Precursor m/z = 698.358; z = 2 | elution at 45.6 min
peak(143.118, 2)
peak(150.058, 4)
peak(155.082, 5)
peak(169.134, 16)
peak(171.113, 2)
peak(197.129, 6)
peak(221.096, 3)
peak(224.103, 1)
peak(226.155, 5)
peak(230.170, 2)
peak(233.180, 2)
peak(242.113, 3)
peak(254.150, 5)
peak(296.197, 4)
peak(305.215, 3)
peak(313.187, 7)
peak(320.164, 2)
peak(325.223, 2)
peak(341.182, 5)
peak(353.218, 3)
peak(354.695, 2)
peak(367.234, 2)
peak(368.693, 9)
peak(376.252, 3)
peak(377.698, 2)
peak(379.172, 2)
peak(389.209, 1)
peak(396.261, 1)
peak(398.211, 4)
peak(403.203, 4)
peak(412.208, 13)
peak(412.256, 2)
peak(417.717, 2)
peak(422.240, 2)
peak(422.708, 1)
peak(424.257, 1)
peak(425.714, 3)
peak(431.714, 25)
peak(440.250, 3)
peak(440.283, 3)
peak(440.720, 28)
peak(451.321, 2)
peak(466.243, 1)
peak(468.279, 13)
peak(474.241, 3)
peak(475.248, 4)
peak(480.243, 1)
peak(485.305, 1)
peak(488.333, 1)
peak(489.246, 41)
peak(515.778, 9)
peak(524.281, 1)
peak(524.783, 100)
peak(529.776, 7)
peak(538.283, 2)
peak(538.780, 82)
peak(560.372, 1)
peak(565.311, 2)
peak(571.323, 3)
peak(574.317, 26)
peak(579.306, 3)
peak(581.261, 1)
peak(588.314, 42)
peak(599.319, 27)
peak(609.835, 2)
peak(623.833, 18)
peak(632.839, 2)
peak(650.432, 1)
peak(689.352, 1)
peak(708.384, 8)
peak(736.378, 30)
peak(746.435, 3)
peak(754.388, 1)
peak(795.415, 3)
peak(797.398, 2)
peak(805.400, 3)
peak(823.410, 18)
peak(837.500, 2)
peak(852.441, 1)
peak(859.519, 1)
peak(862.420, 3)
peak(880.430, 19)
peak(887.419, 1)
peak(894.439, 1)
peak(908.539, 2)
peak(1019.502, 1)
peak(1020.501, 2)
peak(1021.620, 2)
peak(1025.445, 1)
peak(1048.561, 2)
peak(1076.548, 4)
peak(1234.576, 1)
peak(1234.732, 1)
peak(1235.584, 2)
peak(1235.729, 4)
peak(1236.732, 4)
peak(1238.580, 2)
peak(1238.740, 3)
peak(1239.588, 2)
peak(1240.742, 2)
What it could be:
1. [TMTpro]-YMHSGPVVAM (confidence 99%)
Mods: a TMTpro tag on the N-terminus; Formula: C56[13C]7H99N13[15N]2O16S2; Monoisotopic mass: 1394.7011 Da; Explained intensity: 63%; Cleavages seen: 9 of 9; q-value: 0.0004; Observed mass: 1394.701 Da; Cleavage: one end was not made by the enzyme
Peak annotations: b7^2 (538.780); b8^2 (588.314); b6^2 (489.246); b3 (736.378); b5^2 (440.720); b2 (599.319); b5-H2O^2 (431.714); b5 (880.430); b9^2 (623.833); b4 (823.410); internal PV-CO (169.134); b1 (468.279); a3 (708.384); b7-H2O^2 (529.776); internal PV (197.129); internal GP (155.082); internal SGPV (341.182); internal GPV (254.150); y1 (150.058); internal PVV (296.197); b7 (1076.548); y2 (221.096); b8-H2O^2 (579.306); a4 (795.415); internal GPVV (353.218); b4-H2O (805.400); internal SGP (242.113); a1 (440.283); a2 (571.323); b5-H2O (862.420); cleaved tag (305.215); internal HSGP (379.172); internal PVVA (367.234); a7 (1048.561); internal VA (171.113); internal VA-CO (143.118); y3 (320.164); y8 (797.398); internal SGP-H2O (224.103); b6-H2O^2 (480.243); parent-H2O^2 (689.352); a5 (852.441)

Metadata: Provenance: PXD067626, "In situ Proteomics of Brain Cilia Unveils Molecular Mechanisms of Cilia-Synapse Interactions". This sample is of Mus musculus origin. Conditions of this sample: extract: streptavidin-enriched biotinylated proteins; fraction: fraction 7. Enzyme: trypsin. The data were collected using HCD fragmentation.